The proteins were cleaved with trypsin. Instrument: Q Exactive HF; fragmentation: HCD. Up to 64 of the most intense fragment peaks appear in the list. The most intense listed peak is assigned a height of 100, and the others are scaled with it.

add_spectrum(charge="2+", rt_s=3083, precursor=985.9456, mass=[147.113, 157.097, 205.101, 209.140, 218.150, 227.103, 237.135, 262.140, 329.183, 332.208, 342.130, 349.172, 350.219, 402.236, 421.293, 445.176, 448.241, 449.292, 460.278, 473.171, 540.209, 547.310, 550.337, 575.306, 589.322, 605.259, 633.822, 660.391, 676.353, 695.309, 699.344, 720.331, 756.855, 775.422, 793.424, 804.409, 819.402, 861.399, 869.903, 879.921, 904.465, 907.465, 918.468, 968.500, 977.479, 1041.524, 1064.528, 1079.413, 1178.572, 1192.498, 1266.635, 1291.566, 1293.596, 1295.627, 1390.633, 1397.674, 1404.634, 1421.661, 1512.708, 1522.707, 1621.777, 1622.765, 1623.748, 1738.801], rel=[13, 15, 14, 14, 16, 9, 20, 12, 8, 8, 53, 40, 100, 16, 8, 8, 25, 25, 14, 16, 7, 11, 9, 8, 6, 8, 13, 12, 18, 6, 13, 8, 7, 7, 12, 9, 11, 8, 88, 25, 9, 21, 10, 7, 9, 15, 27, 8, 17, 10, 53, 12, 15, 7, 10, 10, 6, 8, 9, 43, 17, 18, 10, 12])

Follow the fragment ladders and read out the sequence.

From precursor m/z 985.9456 and charge 2+, the neutral mass comes to 1969.877 Da.

y series from the C-terminal end, starting value H2O + H+ (19.018):
y1 147.113: +128.095 = K
y2 262.140: +115.027 = D
y3 349.172: +87.032 = S
y4 448.241: +99.069 = V
y5 547.310: +99.069 = V
y6 660.391: +113.081 = L/I
y7 775.422: +115.031 = D
y8 904.465: +129.043 = E
y9 1041.524: +137.059 = H
y11 1266.635: +225.111 = maybe P + Q; order not shown
y12 1397.674: +131.039 = M
y13 1512.708: +115.034 = D
y15 1738.801: +226.093 = maybe E + P; order not shown
Subtract the last y ion from the whole peptide (MH+): 232.08 = maybe M + T; order not shown

What the steps support is [232.08][226.093]DM[225.111]HEDLVVSDK; they leave the rest open. L = Leu or Ile.

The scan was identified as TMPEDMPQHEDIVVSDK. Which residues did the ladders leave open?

- TM: calculated 232.088, observed 232.08
- PE: calculated 226.095, observed 226.093
- PQ: calculated 225.111, observed 225.111
Whole peptide: calculated 1969.876 Da, measured 1969.877.

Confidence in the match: almost certain, 99%
Labelled peaks:
- 869.903: y15++
- 342.130: int PED
- 1266.635: y11
- 349.172: y3
- 448.241: y4
- 473.171: int MPED
- 1041.524: y9
- 205.101: a2
- 633.822: y11++
- 699.344: y12++
- 147.113: y1
- 660.391: y6
- 262.140: y2
- 1738.801: y15
- 547.310: y5
- 1623.748: y14-H2O
- 1397.674: y12
- 1512.708: y13
- 904.465: y8
- 720.331: int PQHEDI
- 775.422: y7
- 756.855: y13++